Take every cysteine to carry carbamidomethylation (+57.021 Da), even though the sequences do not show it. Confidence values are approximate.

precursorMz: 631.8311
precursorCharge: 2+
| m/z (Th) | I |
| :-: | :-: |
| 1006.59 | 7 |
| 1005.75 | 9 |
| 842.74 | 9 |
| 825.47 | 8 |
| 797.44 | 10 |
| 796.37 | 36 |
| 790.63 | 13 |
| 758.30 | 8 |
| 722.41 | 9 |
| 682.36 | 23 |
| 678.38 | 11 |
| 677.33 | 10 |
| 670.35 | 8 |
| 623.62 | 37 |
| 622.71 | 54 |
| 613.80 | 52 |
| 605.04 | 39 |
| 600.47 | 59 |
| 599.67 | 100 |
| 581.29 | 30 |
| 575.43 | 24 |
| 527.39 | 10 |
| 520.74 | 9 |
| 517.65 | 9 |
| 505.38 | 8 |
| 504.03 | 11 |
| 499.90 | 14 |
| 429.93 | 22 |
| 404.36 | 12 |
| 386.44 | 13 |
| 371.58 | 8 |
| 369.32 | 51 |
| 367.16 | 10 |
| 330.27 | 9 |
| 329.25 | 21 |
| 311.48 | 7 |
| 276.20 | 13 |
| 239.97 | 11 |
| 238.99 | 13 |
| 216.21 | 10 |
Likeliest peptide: no reliable match
Observed mass: 1261.648 Da

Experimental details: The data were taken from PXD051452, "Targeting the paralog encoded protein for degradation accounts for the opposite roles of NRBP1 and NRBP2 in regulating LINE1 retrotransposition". The sample was prepared from Homo sapiens. CHAPS lysis, anti-NRBP1/2 or IgG immunoprecipitation on Protein G Dynabeads, 4–12% Bis-Tris gel, in-gel trypsin digestion; nanoLC C18 on LTQ Orbitrap XL (TOP5) or Orbitrap Elite (TOP25), data-dependent acquisition. Sample conditions: strain: MCF-7; material: cells; extract: immunoprecipitate, in-gel trypsin digest. enzyme=trypsin. Fragment tolerance: 0.5 m/z.